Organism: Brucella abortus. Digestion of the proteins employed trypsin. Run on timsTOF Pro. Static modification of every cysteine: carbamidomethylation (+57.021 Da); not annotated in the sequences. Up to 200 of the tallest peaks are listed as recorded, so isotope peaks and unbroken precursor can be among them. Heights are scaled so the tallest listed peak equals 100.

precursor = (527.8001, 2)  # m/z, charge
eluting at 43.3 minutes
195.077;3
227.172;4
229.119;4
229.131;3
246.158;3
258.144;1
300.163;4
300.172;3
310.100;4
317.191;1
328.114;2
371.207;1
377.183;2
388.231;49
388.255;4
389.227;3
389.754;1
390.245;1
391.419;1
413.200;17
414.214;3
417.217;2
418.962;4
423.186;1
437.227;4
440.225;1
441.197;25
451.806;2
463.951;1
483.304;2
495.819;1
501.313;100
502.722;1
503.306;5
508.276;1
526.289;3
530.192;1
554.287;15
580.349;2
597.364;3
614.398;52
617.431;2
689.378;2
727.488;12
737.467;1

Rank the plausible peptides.
(-17.03)-QTDLLIAAAR
Probability: 99%
Could also be: n/a

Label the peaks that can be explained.
b2-H2O = 195.077 | internal DL = 229.119 | y2-NH3 = 229.131 | y2 = 246.158 | y3-NH3 = 300.163 | b3-H2O = 310.100 | y3 = 317.191 | b3 = 328.114 | y4-NH3 = 371.207 | y4 = 388.231 | a4 = 413.200 | b4-H2O = 423.186 | b4 = 441.197 | y5 = 501.313 | a5 = 526.289 | b5 = 554.287 | y6-NH3 = 597.364 | y6 = 614.398 | y7 = 727.488

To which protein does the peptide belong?
2-dehydro-3-deoxyphosphooctonate aldolase (kdsA, Q57D06), residues 123 to 132.